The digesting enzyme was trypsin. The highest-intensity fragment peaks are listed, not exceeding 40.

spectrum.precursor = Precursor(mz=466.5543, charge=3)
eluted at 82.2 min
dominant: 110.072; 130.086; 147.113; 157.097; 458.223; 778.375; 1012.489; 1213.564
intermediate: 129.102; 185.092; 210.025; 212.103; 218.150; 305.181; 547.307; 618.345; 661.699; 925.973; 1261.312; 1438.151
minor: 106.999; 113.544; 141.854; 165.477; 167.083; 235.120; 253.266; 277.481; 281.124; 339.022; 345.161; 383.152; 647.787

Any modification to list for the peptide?
Yes, this peptide has carbamidomethylation on C7.

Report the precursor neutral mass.
1396.641 Da = 3 × (m/z − 1.00728).

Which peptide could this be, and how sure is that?
SPNSPHC[Carbamidomethyl]AIESAK, probability 0.99

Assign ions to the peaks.
m/z 147.11: y1
m/z 218.15: y2
m/z 305.18: y3
m/z 547.31: y5
m/z 618.35: y6
m/z 778.38: y7
m/z 458.22: y8^2
m/z 1012.49: y9
m/z 1213.56: y11
m/z 185.09: b2
m/z 129.10: y1-18
m/z 130.09: y1-17
m/z 167.08: b2-18
m/z 281.12: b3-18
m/z 157.10: a2
m/z 212.10: internal PN
m/z 235.12: internal PH
m/z 345.16: internal C[Carbamidomethyl]AI
m/z 110.07: immonium H

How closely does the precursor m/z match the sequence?
Calculated m/z: 466.5541; error: +0.4 ppm.

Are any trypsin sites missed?
Zero missed sites.

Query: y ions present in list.
y1, y2, y3, y5, y6, y7, y8, y9 and y11.

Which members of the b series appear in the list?
b2.